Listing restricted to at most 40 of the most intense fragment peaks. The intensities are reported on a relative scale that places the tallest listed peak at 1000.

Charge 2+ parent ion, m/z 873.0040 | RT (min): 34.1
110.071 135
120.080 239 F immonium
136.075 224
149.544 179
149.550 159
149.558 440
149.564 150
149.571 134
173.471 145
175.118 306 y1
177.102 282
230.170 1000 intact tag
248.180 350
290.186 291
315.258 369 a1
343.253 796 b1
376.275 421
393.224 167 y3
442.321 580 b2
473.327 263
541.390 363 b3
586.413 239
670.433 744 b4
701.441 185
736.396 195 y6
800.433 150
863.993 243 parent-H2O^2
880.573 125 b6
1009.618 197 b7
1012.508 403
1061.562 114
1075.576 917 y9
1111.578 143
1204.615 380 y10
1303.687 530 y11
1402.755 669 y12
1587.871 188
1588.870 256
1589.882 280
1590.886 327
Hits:
1. (tmt)-IVVEPLELTQ(deam)AFR (highly likely, 95%)
Formula: C78[13C]4H134N17[15N]O23 | Intensity explained: 59% | Cleavages seen: 8 of 12 | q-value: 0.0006 | Protein match: NADH-ubiquinone oxidoreductase 30.4 kDa subunit-like protein (CTHT_0043400, G0S8U1) | Organism: Chaetomium thermophilum | Residues whose order the peaks leave open: P5-L6, L8-Q10, A11-F12

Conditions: Sample: Thermochaetoides thermophila. Sample details: strain: CGMCC 3.17990; material: mycelium; medium: CCM medium; time: 3 days growth; temperature: 30, 50 and 55 °C mixed in one TMT set; fraction: 3. The protein sample was treated with trypsin for digestion. Acquisition: HCD on Q Exactive Plus.